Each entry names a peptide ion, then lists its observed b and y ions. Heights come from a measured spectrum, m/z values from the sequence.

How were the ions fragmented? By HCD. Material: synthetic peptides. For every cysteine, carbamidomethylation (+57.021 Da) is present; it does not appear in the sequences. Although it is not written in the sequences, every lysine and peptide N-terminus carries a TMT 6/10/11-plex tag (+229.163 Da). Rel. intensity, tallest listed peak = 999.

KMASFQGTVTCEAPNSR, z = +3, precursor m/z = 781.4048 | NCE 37
175.119 / 718 [y1+],
262.151 / 141 [y2+],
294.218 / 197 [b1++],
359.738 / 239 [b2++],
395.257 / 492 [b3++],
438.772 / 830 [b4++],
473.247 / 844 [y4+],
512.307 / 464 [b5++],
544.284 / 929 [y5+],
576.336 / 788 [b6++],
587.428 / 197 [b1+],
604.847 / 999 [b7++],
655.371 / 718 [b8++],
673.326 / 239 [y6+],
704.905 / 380 [b9++],
718.469 / 113 [b2+],
755.429 / 155 [b10++],
789.506 / 155 [b3+],
833.357 / 436 [y7+],
876.538 / 225 [b4+],
899.965 / 70 [b12++],
934.405 / 957 [y8+],
1023.606 / 169 [b5+],
1033.473 / 394 [y9+],
1084.548 / 211 [b16++],
1134.521 / 183 [y10+],
1191.542 / 506 [y11+],
1309.734 / 84 [b8+],
1319.601 / 141 [y12+],
1466.669 / 98 [y13+],
1624.738 / 113 [y15+]

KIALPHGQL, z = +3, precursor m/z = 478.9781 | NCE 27
260.160 / 95 [y2+],
294.218 / 24 [b1++],
317.182 / 119 [y3+],
350.760 / 48 [b2++],
386.278 / 143 [b3++],
442.820 / 999 [b4++],
454.241 / 24 [y4+],
491.347 / 238 [b5++],
551.294 / 48 [y5+],
559.876 / 881 [b6++],
588.387 / 452 [b7++],
652.416 / 24 [b8++],
884.633 / 48 [b4+]

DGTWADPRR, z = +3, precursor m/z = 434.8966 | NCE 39
166.114 / 10 [y2++],
175.119 / 160 [y1+],
214.640 / 999 [y3++],
345.197 / 30 [b1+],
402.219 / 20 [b2+],
428.273 / 30 [y3+],
503.266 / 60 [b3+],
689.346 / 20 [b4+],
760.383 / 20 [b5+],
875.410 / 70 [b6+]

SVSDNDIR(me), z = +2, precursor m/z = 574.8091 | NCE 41
189.135 / 450 [y1+],
302.219 / 999 [y2+],
317.202 / 170 [b1+],
416.271 / 90 [b2+],
503.303 / 60 [b3+],
531.289 / 100 [y4+],
618.330 / 210 [b4+],
732.373 / 50 [b5+],
847.399 / 310 [b6+]

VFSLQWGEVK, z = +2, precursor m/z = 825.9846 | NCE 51
329.239 / 999 [b1+],
376.276 / 290 [y1+],
475.344 / 110 [y2+],
476.307 / 529 [b2+],
563.339 / 500 [b3+],
604.387 / 20 [y3+],
661.408 / 60 [y4+],
676.423 / 80 [b4+],
804.482 / 60 [b5+],
847.488 / 20 [y5+]